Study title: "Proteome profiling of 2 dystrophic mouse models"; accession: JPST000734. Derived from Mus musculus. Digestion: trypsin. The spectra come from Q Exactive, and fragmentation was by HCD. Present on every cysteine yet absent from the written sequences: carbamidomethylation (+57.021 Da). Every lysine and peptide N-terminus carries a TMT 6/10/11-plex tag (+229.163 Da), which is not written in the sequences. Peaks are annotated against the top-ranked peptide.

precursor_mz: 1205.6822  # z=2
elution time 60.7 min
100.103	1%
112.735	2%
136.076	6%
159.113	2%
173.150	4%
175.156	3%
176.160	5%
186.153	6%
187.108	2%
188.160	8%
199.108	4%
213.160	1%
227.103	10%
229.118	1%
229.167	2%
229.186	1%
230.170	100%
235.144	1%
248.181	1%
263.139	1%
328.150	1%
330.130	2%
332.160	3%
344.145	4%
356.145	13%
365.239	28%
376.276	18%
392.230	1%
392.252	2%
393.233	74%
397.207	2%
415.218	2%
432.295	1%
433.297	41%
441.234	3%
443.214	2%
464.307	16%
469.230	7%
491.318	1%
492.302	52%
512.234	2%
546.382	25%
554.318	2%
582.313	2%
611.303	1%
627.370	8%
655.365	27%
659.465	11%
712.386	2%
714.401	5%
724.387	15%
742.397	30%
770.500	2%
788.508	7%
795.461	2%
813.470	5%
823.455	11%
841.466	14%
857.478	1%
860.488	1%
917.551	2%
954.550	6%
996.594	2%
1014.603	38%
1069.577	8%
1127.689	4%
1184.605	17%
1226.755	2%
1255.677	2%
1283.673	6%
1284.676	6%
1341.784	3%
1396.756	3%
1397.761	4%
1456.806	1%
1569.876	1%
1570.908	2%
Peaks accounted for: 136.076 -> imm. Y, 159.113 -> int(SV-CO), 187.108 -> int(SV), 199.108 -> int(PE-CO), 213.160 -> int(VL), 227.103 -> int(PE), 229.118 -> int(LD), 230.170 -> whole tag, 235.144 -> int(VY-CO), 263.139 -> int(VY), 330.130 -> int(DDV), 344.145 -> int(LDD), 356.145 -> int(PEE), 365.239 -> a_1, 376.276 -> y_1, 393.233 -> b_1, 415.218 -> int(SVLD), 433.297 -> y_2, 443.214 -> int(VLDD), 464.307 -> a_2, 469.230 -> int(IPEE), 492.302 -> b_2, 546.382 -> y_3, 582.313 -> int(PEEIL), 627.370 -> a_3, 655.365 -> b_3, 659.465 -> y_4, 714.401 -> a_4, 724.387 -> b_4-H2O, 742.397 -> b_4, 770.500 -> y_5-H2O, 788.508 -> y_5, 813.470 -> a_5, 823.455 -> b_5-H2O, 841.466 -> b_5, 917.551 -> y_6, 954.550 -> b_6, 996.594 -> y_7-H2O, 1014.603 -> y_7, 1069.577 -> b_7, 1127.689 -> y_8, 1184.605 -> b_8, 1226.755 -> y_9, 1255.677 -> a_9, 1283.673 -> b_9, 1284.676 -> b_9 iso1, 1341.784 -> y_10, 1396.756 -> b_10, 1397.761 -> b_10 iso1, 1456.806 -> y_11
First choice: YVYSVLDDVIPEEILGK
P(correct): 99%
Molecular formula: C107[13C]8H182N20[15N]2O33; Calculated monoisotopic mass: 2409.3449 Da; Precursor mass error: +2.1 ppm; Explained intensity: 91%; Bonds covered: 16 of 16; Species: Mus musculus